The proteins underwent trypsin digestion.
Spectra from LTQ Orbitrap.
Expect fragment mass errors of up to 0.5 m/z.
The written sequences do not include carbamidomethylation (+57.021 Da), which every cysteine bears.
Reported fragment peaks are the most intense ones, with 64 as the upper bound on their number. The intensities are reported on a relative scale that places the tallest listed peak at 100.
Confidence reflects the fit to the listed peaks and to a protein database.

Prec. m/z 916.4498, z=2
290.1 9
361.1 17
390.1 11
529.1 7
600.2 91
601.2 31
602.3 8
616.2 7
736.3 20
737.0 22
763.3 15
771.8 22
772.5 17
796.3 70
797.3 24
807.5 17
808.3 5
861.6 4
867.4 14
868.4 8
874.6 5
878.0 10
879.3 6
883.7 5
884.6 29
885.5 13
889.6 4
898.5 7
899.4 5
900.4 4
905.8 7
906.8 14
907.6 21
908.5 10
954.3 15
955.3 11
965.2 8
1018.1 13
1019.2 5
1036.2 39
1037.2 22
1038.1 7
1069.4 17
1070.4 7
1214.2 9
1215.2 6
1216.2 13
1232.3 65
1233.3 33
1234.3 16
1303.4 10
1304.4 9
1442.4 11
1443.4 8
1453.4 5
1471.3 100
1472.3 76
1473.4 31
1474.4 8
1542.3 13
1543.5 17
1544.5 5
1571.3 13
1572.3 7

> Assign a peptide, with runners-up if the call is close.
M[Oxidation]AAAPASFDSAPVPIEGGK (very high)

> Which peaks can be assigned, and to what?
290.1,b3+
361.1,b4+
390.1,y4+
529.1,b6+
600.2,y6+
601.2,y6+ iso1
616.2,b7+
736.3,y15++
763.3,b8+
771.8,y16++
796.3,y8+
797.3,y8+ iso1
807.5,y17++
867.4,y9+
868.4,y9+ iso1
878.0,b9+
907.6,prec-H2O++
954.3,y10+
955.3,y10+ iso1
965.2,b10+
1018.1,b11-H2O+
1019.2,b11-H2O+ iso1
1036.2,b11+
1037.2,b11+ iso1
1069.4,y11+
1070.4,y11+ iso1
1216.2,y12+
1232.3,b13+
1233.3,b13+ iso1
1303.4,y13+
1304.4,y13+ iso1
1442.4,b15+
1443.4,b15+ iso1
1453.4,y15-H2O+
1471.3,y15+
1472.3,y15+ iso1

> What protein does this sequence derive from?
DUF541 domain-containing protein (R38712_01145, A0ABN9HWN4, Ralstonia pickettii), residues 200 to 218 (not unique: other genes encoding it, 1).

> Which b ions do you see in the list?
b3, b4, b6, b7, b8, b9, b10, b11, b13 and b15.

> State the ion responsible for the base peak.
m/z 1471.3 represents y15+, namely the last 15 residues (PASFDSAPVPIEGGK), charge 1+.